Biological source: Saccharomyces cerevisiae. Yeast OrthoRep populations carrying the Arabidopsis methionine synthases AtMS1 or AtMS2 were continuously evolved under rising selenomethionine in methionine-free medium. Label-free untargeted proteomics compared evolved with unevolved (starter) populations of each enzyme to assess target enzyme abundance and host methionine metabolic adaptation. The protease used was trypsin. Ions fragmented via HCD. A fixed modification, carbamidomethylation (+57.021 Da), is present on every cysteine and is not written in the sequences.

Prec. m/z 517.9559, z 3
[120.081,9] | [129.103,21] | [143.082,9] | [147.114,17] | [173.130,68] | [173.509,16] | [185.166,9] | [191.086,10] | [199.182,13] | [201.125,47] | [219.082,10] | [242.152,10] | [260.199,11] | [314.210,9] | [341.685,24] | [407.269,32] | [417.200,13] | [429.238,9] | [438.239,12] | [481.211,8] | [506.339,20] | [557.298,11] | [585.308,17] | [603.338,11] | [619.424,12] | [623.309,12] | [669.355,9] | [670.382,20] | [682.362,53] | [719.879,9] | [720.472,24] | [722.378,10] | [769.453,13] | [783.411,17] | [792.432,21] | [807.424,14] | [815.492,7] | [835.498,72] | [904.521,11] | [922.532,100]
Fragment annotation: {"147.114": "y1+", "438.239": "y4+", "585.308": "y5+", "682.362": "y6+", "341.685": "y6++", "783.411": "y7+", "557.298": "b5+", "670.382": "b6+", "769.453": "b7+", "129.103": "y1-H2O+", "314.210": "int LVT", "120.081": "immonium F"}
Suggested sequence: LKGEELVTPFGSFK
Confidence: 0.99
Lower-ranked matches: n/a
Mods: none
Molecular formula: C73H114N16O21
Calculated mass: 1550.8344 Da
Cleavages seen: 7 of 13
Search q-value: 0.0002
Protein: Prenylated Rab acceptor 1 (YIP3, P53633)
Taxon: Saccharomyces cerevisiae
Measured neutral mass: 1550.846 Da
Residues the ladder does not order: L1-E5, G11-F13